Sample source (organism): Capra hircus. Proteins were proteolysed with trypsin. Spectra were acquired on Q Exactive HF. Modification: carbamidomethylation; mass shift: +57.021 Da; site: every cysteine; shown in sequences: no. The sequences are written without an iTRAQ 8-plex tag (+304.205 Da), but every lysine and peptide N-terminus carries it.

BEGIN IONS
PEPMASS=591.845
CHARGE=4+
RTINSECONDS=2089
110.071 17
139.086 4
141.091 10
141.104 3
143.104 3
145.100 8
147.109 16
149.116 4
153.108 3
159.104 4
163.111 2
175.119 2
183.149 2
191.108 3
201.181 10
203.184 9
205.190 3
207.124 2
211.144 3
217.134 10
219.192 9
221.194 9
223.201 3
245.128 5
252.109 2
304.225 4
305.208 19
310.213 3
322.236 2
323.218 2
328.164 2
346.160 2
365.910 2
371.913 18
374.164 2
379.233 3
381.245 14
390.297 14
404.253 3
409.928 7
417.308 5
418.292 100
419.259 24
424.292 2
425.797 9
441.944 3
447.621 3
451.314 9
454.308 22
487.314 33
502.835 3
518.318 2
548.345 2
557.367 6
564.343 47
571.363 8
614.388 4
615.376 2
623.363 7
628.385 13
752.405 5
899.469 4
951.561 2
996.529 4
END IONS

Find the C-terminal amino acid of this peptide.
Lysine [K].

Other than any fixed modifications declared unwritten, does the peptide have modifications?
No, nothing to report.

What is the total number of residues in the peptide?
A total of 13 residues.

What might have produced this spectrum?
LKGPHNIPFEGDK - high, 99%

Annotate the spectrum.
y1 = 451.314, y3 = 623.363, y4 = 752.405, y5 = 899.469, y6 = 996.529, b1 = 418.292, b2 2+ = 425.797, b3 2+ = 454.308, b4 2+ = 502.835, b5 2+ = 571.363, b5 3+ = 381.245, b6 2+ = 628.385, b6 3+ = 419.259, a1 = 390.297, int. IP-CO = 183.149, int. IP = 211.144, int. PF-CO = 217.134, int. PF = 245.128, int. HN = 252.109, imm(H) = 110.071, whole tag = 305.208